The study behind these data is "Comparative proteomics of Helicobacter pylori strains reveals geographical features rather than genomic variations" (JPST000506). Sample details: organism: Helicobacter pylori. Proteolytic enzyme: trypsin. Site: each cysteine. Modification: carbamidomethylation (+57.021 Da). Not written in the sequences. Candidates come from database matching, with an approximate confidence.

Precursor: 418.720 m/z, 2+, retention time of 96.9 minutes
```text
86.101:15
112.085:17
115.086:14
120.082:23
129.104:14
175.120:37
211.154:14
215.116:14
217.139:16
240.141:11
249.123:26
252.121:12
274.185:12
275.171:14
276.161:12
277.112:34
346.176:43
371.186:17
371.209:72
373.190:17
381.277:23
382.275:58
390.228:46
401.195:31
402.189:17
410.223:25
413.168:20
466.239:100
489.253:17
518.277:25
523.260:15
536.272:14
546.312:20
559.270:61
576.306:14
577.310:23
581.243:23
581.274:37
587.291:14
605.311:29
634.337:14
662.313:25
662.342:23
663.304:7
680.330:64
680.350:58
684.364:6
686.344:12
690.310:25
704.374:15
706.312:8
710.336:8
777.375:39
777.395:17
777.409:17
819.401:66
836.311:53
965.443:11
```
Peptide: RVDFSGR - almost certain
Modified residues: none
Share of listed intensity explained: 32%
Backbone bonds with an ion: 6 of 6
Species: Helicobacter pylori
Fragment matches: immonium F = 120.08 | y1 = 175.12 | y2-NH3 = 215.12 | b3 = 371.21 | y4 = 466.24 | b4 = 518.28 | a5 = 577.31 | y5 = 581.27 | b5-H2O = 587.29 | b5 = 605.31 | a6 = 634.34 | b6 = 662.31 | y6-NH3 = 663.30 | y6 = 680.33